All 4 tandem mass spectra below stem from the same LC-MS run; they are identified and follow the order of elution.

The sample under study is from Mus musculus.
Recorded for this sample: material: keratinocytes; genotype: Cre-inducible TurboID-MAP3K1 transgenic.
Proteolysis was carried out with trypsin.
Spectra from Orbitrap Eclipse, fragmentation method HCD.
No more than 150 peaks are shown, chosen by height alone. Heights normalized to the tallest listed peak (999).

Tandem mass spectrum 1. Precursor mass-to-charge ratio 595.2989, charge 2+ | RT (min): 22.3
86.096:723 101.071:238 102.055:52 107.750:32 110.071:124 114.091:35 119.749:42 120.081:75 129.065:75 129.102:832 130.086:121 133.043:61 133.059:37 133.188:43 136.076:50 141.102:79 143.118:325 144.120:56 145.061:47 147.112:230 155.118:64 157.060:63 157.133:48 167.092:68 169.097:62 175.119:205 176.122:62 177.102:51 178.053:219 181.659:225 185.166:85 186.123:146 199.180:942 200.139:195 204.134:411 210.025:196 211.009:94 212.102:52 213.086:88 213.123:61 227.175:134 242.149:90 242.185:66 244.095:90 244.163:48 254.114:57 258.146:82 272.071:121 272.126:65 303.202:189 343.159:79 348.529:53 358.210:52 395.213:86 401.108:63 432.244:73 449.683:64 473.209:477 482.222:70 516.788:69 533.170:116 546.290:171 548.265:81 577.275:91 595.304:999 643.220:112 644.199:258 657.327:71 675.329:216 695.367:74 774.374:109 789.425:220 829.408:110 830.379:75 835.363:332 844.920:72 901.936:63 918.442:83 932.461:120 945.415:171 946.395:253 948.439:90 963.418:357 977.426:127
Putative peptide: LIQC[Carbamidomethyl]ENEVGK, 0.99
PTMs: carbamidomethylation on C4
Chemical formula: C49H84N14O18S
Calculated mass: 1188.5809 Da
Backbone bonds with an ion: 8 of 9
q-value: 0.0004
Protein: Nonsense-mediated mRNA decay factor SMG7 (Smg7, Q5RJH6)
Precursor neutral mass: 1188.583 Da
Residues the ladder does not order: none
Matched peaks: 86.10 (L/I immonium), 101.07 (Q immonium), 102.06 (E immonium), 129.10 (y1-H2O+), 130.09 (y1-NH3+), 133.04 (C(cam) immonium), 147.11 (y1+), 186.12 (y2-H2O+), 199.18 (a2+), 204.13 (y2+), 227.18 (b2+), 242.15 (IQ internal), 244.10 (EN internal), 303.20 (y3+), 343.16 (NEV internal), 432.24 (y4+), 473.21 (y8-H2O++), 546.29 (y5+), 657.33 (y6-H2O+), 675.33 (y6+), 835.36 (y7+), 945.42 (y8-H2O+), 946.40 (y8-NH3+), 963.42 (y8+)

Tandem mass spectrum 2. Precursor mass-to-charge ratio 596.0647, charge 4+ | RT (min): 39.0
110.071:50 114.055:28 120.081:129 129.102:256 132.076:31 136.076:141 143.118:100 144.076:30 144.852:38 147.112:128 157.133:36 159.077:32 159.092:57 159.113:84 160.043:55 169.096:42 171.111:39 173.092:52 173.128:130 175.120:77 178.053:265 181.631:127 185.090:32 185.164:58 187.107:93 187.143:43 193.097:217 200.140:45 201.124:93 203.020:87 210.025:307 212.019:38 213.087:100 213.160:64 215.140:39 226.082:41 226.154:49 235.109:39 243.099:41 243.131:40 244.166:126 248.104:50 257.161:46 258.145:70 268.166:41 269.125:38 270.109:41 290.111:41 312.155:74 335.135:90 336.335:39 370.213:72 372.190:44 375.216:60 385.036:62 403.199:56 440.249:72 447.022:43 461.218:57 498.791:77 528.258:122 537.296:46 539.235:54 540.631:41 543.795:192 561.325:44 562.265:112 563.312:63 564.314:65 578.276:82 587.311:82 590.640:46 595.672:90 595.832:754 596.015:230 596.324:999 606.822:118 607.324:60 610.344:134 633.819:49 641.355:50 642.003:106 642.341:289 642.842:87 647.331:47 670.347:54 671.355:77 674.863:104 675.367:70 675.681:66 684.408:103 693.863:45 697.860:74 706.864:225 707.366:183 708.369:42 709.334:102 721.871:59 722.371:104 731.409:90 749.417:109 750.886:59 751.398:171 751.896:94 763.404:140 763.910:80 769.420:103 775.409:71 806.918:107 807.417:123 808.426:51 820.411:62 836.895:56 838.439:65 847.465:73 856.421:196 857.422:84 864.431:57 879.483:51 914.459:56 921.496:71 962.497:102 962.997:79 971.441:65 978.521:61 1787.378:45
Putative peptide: VSVATPDVSLEASEGAVKLPHM[Oxidation]K, 0.99
PTMs: oxidation on M22
Chemical formula: C103H173N27O35S
Calculated mass: 2380.2308 Da
Backbone bonds with an ion: 14 of 22
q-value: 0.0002
Protein: AHNAK nucleoprotein (Ahnak, E9Q616)
Precursor neutral mass: 2380.230 Da
Residues the ladder does not order: V1-S2, V3-A4, P6-D7, G15-K18, P20-M22
Matched peaks: 110.07 (H immonium), 129.10 (y1-H2O+), 147.11 (y1+), 159.11 (a2+), 169.10 (b2-H2O+), 187.11 (b2+), 258.15 (SVA internal), 268.17 (b3-H2O+), 312.16 (PDV internal), 440.25 (b5-H2O+), 498.79 (y9++), 528.26 (y4+), 537.30 (b6-H2O+), 563.31 (y10++), 606.82 (y11++), 607.32 (y11++ M+1), 610.34 (y12-CH4SO++), 633.82 (y12-NH3++), 641.36 (y5+), 642.00 (y18+++), 642.34 (y12++), 642.84 (y12++ M+1), 670.35 (b7+), 674.86 (y13-CH4SO++), 675.37 (y13-CH4SO++ M+1), 675.68 (y19+++), 697.86 (y13-H2O++), 706.86 (y13++), 707.37 (y13++ M+1), 731.41 (y14-CH4SO++), 751.40 (b8-H2O+), 763.40 (y14++), 763.91 (y14++ M+1), 769.42 (b8+), 806.92 (y15++), 807.42 (y15++ M+1), 838.44 (b9-H2O+), 847.47 (y16-H2O++), 962.50 (y18++), 963.00 (y18++ M+1)

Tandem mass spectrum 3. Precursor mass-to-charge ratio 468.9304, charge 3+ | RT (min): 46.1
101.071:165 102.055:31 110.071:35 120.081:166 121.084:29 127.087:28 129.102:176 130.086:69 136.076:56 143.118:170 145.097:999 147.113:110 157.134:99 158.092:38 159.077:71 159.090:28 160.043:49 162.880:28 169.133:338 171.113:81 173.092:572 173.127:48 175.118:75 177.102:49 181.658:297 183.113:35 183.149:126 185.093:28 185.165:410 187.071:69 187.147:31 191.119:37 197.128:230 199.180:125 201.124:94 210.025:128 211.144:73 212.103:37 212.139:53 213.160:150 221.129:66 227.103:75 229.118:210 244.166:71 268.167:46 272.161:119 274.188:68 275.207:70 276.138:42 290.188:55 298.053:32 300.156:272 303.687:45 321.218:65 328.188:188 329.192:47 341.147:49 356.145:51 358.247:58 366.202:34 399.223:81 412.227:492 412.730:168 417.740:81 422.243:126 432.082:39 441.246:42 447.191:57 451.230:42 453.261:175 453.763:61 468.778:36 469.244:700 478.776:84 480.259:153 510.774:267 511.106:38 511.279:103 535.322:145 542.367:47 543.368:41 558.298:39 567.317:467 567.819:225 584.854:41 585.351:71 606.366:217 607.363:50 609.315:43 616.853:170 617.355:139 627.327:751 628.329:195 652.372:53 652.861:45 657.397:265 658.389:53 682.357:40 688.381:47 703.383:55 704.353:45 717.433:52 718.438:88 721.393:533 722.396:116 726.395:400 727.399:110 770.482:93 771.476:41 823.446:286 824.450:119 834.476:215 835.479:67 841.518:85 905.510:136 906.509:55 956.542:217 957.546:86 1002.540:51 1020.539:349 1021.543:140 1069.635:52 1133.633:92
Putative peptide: TAVLDAIDALM[Oxidation]KK, 0.99
PTMs: oxidation on M11
Chemical formula: C61H109N15O20S
Calculated mass: 1403.7694 Da
Backbone bonds with an ion: 12 of 12
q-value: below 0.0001
Protein: Ran GTPase-activating protein 1 (Rangap1, P46061)
Precursor neutral mass: 1403.769 Da
Residues the ladder does not order: none
Matched peaks: 129.10 (y1-H2O+), 130.09 (y1-NH3+), 145.10 (a2+), 147.11 (y1+), 173.09 (b2+), 244.17 (a3+), 268.17 (y4++), 272.16 (b3+), 275.21 (y2+), 300.16 (LDA internal), 303.69 (y5++), 328.19 (VLD internal), 329.19 (VLD internal M+1), 358.25 (y3-CH4SO+), 399.22 (AVLD internal), 417.74 (y7++), 422.24 (y3+), 447.19 (DALM[Oxidation] internal), 453.26 (y8++), 453.76 (y8++ M+1), 478.78 (y9-CH4SO++), 510.77 (y9++), 511.28 (y9++ M+1), 535.32 (y4+), 542.37 (y5-CH4SO+), 567.32 (y10++), 567.82 (y10++ M+1), 584.85 (y11-CH4SO++), 606.37 (y5+), 616.85 (y11++), 617.36 (y11++ M+1), 652.37 (y12++), 657.40 (y6-CH4SO+), 703.38 (y6-H2O+), 721.39 (y6+), 722.40 (y6+ M+1), 770.48 (y7-CH4SO+), 834.48 (y7+), 835.48 (y7+ M+1), 841.52 (y8-CH4SO+), 905.51 (y8+), 906.51 (y8+ M+1), 956.54 (y9-CH4SO+), 957.55 (y9-CH4SO+ M+1), 1002.54 (y9-H2O+), 1020.54 (y9+), 1021.54 (y9+ M+1), 1133.63 (y10+)

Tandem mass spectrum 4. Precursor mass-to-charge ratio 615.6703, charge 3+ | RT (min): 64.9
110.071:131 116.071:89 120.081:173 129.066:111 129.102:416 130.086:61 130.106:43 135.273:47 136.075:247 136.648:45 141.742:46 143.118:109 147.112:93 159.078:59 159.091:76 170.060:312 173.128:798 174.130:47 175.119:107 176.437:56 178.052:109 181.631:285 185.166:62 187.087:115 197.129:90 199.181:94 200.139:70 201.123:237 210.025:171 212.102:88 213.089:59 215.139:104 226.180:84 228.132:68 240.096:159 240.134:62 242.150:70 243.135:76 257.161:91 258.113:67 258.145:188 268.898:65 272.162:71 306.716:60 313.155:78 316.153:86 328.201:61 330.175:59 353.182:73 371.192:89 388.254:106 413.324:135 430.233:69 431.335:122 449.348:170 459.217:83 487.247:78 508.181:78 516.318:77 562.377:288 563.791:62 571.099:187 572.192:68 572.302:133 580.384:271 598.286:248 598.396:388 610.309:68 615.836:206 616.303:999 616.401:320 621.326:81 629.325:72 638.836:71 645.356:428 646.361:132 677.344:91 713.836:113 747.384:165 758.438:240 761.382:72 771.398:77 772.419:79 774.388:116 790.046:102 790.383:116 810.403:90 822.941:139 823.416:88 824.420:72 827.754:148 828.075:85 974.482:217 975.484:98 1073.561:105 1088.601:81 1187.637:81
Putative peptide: SISNKELSDLIEQLQK, 0.99
PTMs: none
Chemical formula: C79H137N21O29
Calculated mass: 1843.9891 Da
Backbone bonds with an ion: 10 of 15
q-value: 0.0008
Protein: Periplakin (Ppl, Q9R269)
Precursor neutral mass: 1843.989 Da
Residues the ladder does not order: S1-I2, S3-E6, L14-Q15
Matched peaks: 129.10 (y1-H2O+), 130.09 (y1-NH3+), 130.11 (y1-H2O+ M+1), 147.11 (y1+), 173.13 (a2+), 174.13 (a2+ M+1), 201.12 (b2+), 257.16 (y2-H2O+), 258.15 (y2-NH3+), 316.15 (LSD internal), 330.18 (b6++), 353.18 (IEQ-H2O internal), 371.19 (IEQ internal), 388.25 (y3+), 430.23 (b8++), 459.22 (SNKE internal), 516.32 (y4+), 645.36 (y5+), 646.36 (y5+ M+1), 758.44 (y6+), 772.42 (b7+), 822.94 (y14++), 974.48 (b9+), 975.48 (b9+ M+1)